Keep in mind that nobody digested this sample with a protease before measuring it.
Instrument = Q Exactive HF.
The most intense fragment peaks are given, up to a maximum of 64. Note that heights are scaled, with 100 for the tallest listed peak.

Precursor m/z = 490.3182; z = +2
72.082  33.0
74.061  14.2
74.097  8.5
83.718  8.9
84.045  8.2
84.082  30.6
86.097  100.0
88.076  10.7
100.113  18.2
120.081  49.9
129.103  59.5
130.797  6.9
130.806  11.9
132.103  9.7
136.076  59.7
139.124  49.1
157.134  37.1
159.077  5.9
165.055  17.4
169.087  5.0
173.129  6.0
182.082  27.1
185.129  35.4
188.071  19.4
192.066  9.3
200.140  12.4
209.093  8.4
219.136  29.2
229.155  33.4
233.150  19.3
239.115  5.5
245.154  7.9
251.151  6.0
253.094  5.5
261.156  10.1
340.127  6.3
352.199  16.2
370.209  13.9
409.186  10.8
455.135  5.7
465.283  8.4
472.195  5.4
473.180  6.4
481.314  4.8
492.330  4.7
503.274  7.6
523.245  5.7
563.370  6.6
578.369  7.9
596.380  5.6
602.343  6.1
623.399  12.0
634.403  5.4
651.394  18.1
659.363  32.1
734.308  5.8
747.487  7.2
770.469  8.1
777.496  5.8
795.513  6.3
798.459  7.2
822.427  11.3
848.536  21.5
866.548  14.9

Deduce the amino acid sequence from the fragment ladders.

The precursor is at m/z 490.3182, its charge is 2+, and its neutral mass is 978.622 Da.

y series, read from the C-terminus, starting from water plus a proton (19.018):
y1 132.103: +113.085 = L/I
y2 233.150: +101.047 = T
y3 370.209: +137.059 = H
y5 596.380: +226.171 = a gap consistent with L/I + L/I
y7 795.513: +199.133 = perhaps A + K (order unknown)
y8 866.548: +71.035 = A
Taking the last y ion from MH+ leaves 113.08 = L/I

b ladder (N-terminus first), start = proton (1.007):
b2 185.129: +184.122 = perhaps A + L/I (order unknown)
b ion 747.487: +562.358 = a gap, not read here
b ion 848.536: +101.049 = T
Delta (MH+ - H2O - last b): 113.08 = L/I

Sequence with mass gaps: LA[199.133][226.171]HTL. Each L may be isoleucine.

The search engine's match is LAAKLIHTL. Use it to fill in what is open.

- AK: calculated 199.132, observed 199.133
- LI: calculated 226.168, observed 226.171
The whole peptide comes to 978.623 Da, against 978.622 measured.

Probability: 99%
Peak labels: 74.061 = imm T, 84.082 = imm K-NH3, 86.097 = imm L/I, 132.103 = y1, 157.134 = a2, 185.129 = b2, 233.150 = y2, 352.199 = y3-H2O, 370.209 = y3, 465.283 = y4-H2O, 481.314 = p-H2O²⁺, 492.330 = internal-KLIH, 578.369 = y5-H2O, 596.380 = y5, 747.487 = b7, 777.496 = y7-H2O, 795.513 = y7, 848.536 = b8, 866.548 = y8